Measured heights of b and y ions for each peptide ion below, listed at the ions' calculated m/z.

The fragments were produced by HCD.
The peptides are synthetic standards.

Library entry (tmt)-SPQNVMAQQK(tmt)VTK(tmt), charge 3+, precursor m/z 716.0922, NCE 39
317.202 100 b(1)
376.276 36 y(1)
467.328 14 y(4)^2+
477.323 39 y(2)
531.358 14 y(5)^2+
542.314 18 b(3)
576.392 25 y(3)
595.387 7 y(6)^2+
630.906 14 y(7)^2+
656.357 36 b(4)
696.426 14 y(8)^2+
745.960 4 y(9)^2+
755.425 25 b(5)
785.942 11 b(10)^2+
802.982 4 y(10)^2+
835.477 4 b(11)^2+
886.465 18 b(6)
915.537 21 y(12)^2+
933.650 7 y(4)
957.503 7 b(7)
1061.708 7 y(5)
1085.561 4 b(8)
1260.804 7 y(7)

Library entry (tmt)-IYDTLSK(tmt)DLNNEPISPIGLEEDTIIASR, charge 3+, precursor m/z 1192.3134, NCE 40
175.119 28 y(1)
262.151 9 y(2)
333.188 17 y(3)
343.254 58 b(1)
446.272 16 y(4)
506.318 19 b(2)
559.356 10 y(5)
621.345 86 b(3)
640.387 9 b(7)^2+
660.404 100 y(6)
697.900 85 b(8)^2+
707.383 2 y(13)^2+
722.392 29 b(4)
754.442 9 b(9)^2+
775.431 29 y(7)
811.464 30 b(10)^2+
835.476 20 b(5)
868.485 49 b(11)^2+
904.473 31 y(8)
922.508 11 b(6)
933.006 57 b(12)^2+
981.533 26 b(13)^2+
1033.516 23 y(9)
1034.531 9 y(19)^2+
1038.075 9 b(14)^2+
1081.591 9 b(15)^2+
1146.600 12 y(10)
1148.587 2 y(21)^2+
1203.622 50 y(11)
1316.706 12 y(12)
1370.732 3 y(23)^2+
1394.793 12 b(8)
1413.758 49 y(13)
1500.790 26 y(14)
1613.875 5 y(15)
1621.920 3 b(10)
1710.927 31 y(16)

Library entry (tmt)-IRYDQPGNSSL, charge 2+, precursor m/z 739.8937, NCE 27
132.102 3 y(1)
219.134 10 y(2)
306.166 5 y(3)
343.254 6 b(1)
420.209 2 y(4)
453.256 11 b(5)^2+
499.355 4 b(2)
501.782 8 b(6)^2+
530.293 5 b(7)^2+
574.283 56 y(6)
587.314 34 b(8)^2+
630.830 48 b(9)^2+
662.419 2 b(3)
674.346 62 b(10)^2+
702.342 54 y(7)
777.446 100 b(4)
905.504 30 b(5)
1059.578 4 b(7)
1136.533 2 y(10)
1173.621 6 b(8)
1260.653 2 b(9)

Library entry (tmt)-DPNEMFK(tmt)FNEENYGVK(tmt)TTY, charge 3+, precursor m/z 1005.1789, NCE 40
345.197 100 b(1)
442.250 2 b(2)
556.293 7 b(3)
660.855 9 b(7)^2+
685.335 17 b(4)
734.389 3 b(8)^2+
741.434 14 y(4)
791.410 5 b(9)^2+
816.376 10 b(5)
840.503 4 y(5)
855.932 4 b(10)^2+
897.524 11 y(6)
920.453 4 b(11)^2+
963.444 7 b(6)
977.474 6 b(12)^2+
1059.006 2 b(13)^2+
1060.588 4 y(7)
1087.517 3 b(14)^2+
1137.051 1 b(15)^2+
1174.631 4 y(8)
1303.673 3 y(9)
1335.170 2 y(18)^2+
1546.759 1 y(11)
1693.827 2 y(12)

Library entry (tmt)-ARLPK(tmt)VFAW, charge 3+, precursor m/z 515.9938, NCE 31
205.097 98 y(1)
229.158 45 b(2)^2+
276.134 62 y(2)
285.700 15 b(3)^2+
457.308 11 b(2)
512.855 26 b(5)^2+
562.389 30 b(6)^2+
635.924 100 b(7)^2+
671.442 83 b(8)^2+
976.582 28 y(6)
1089.666 11 y(7)

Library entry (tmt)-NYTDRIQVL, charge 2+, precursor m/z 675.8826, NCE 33
132.102 9 y(1)
231.170 27 y(2)
344.213 35 b(1)
440.230 65 b(5)^2+
496.772 6 b(6)^2+
507.276 23 b(2)
560.801 100 b(7)^2+
608.324 24 b(3)
610.335 86 b(8)^2+
628.414 84 y(5)
723.351 85 b(4)
743.441 10 y(6)
844.489 18 y(7)
1007.552 29 y(8)

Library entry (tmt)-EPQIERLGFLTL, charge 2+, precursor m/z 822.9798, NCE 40
132.102 5 y(1)
233.150 12 y(2)
359.213 100 b(1)
456.266 5 b(2)
491.780 7 b(6)^2+
576.832 3 b(8)^2+
584.324 30 b(3)
650.367 6 b(9)^2+
697.408 25 b(4)
706.909 5 b(10)^2+
757.432 4 b(11)^2+
819.509 18 y(7)
826.451 12 b(5)
948.551 9 y(8)
1061.635 11 y(9)
1189.694 6 y(10)
1286.747 91 y(11)

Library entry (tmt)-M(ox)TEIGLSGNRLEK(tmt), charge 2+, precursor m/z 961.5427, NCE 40
376.276 95 y(1)
377.206 15 b(1)
473.288 15 y(6)^2+
505.318 30 y(2)
607.296 20 b(3)
618.402 35 y(3)
658.398 35 y(10)^2+
722.920 45 y(11)^2+
773.444 30 y(12)^2+
774.503 10 y(4)
945.568 30 y(6)
1032.600 30 y(7)
1145.684 15 y(8)
1202.705 100 y(9)
1315.790 60 y(10)
1444.832 60 y(11)
1545.880 30 y(12)

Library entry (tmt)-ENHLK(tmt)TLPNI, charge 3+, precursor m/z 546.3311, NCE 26
246.145 3 y(2)
305.661 4 b(3)^2+
343.198 45 y(3)
362.203 3 b(4)^2+
456.282 2 y(4)
540.832 14 b(5)^2+
582.869 1 y(8)^2+
591.356 15 b(6)^2+
610.315 3 b(3)
639.890 2 y(9)^2+
647.898 100 b(7)^2+
753.446 4 b(9)^2+
914.587 2 y(6)

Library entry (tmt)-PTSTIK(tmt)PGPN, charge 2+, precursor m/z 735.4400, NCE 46
133.061 7 y(1)
230.114 72 y(2)
287.135 36 y(3)
327.223 3 b(1)
384.188 36 y(4)
428.271 33 b(2)
515.303 44 b(3)
543.850 29 b(6)^2+
616.350 100 b(4)
620.887 5 b(8)^2+
729.434 43 b(5)
741.446 13 y(5)

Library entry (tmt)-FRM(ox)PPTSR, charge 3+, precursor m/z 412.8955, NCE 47
175.119 100 y(1)
262.151 30 y(2)
267.173 66 b(2)^2+
279.156 8 y(5)^2+
363.199 21 y(3)
377.239 59 b(1)
460.251 69 y(4)
557.304 45 y(5)

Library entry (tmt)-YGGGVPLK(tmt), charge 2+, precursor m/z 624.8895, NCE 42
376.276 56 y(1)
393.234 21 b(1)
450.255 9 b(2)
489.360 9 y(2)
507.276 11 b(3)
564.298 64 b(4)
586.413 100 y(3)
663.366 47 b(5)
685.481 3 y(4)
742.502 2 y(5)
760.419 2 b(6)
799.524 3 y(6)
856.545 10 y(7)
873.503 3 b(7)

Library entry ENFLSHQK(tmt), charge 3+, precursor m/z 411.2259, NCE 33
244.093 5 b(2)
252.671 1 y(2)^2+
321.200 64 y(3)^2+
364.716 100 y(4)^2+
376.276 44 y(1)
421.258 30 y(5)^2+
494.793 25 y(6)^2+
504.334 82 y(2)
551.814 3 y(7)^2+
641.393 6 y(3)
728.425 7 y(4)